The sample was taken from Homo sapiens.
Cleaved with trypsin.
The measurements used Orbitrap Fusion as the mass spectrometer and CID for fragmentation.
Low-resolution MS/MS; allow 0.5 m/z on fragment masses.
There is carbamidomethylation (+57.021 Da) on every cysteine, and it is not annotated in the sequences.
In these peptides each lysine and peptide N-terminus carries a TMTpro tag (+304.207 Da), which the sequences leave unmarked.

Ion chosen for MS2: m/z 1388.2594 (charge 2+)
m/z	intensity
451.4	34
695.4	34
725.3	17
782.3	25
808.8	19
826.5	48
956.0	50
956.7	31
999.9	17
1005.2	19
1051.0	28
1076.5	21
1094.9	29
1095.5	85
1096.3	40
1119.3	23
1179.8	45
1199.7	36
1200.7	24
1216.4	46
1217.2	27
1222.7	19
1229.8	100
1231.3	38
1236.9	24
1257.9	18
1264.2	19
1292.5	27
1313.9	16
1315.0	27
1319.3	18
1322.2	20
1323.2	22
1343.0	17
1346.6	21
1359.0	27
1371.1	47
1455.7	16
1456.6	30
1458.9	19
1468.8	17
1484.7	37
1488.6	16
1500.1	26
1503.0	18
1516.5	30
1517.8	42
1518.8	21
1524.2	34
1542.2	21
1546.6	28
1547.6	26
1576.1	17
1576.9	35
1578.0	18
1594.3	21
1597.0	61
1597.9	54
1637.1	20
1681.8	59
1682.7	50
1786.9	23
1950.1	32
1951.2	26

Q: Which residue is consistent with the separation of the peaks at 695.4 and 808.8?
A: The spacing comes out at 113.4. That corresponds to leucine or isoleucine (L/I), residue mass 113.1.

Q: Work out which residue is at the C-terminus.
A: It is lysine (K).

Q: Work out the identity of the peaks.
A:
  451.4 y1 +K
  695.4 y3 +ML
  808.8 y4 +I
  1179.8 y7 +NQE
  1576.9 y11
  1950.1 y14 +PFE
  826.5 b4
  1199.7 b7 +PFE
  1597.0 b11
  1503.0 y10-NH3
  1200.7 b7 isotope
  1578.0 y11 isotope
  1597.9 b11 isotope
  1951.2 y14 isotope

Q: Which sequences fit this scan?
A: QYETPFEGNLINQEIMLK [near certain, 99%]

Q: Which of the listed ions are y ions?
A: y1, y3, y4, y7, y11 and y14.

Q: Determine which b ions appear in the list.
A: b4, b7 and b11.

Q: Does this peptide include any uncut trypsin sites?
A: No site was missed.

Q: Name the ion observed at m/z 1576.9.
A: The ion y11 gives the peak at m/z 1576.9; it corresponds to the last 11 residues (GNLINQEIMLK), charge 1+.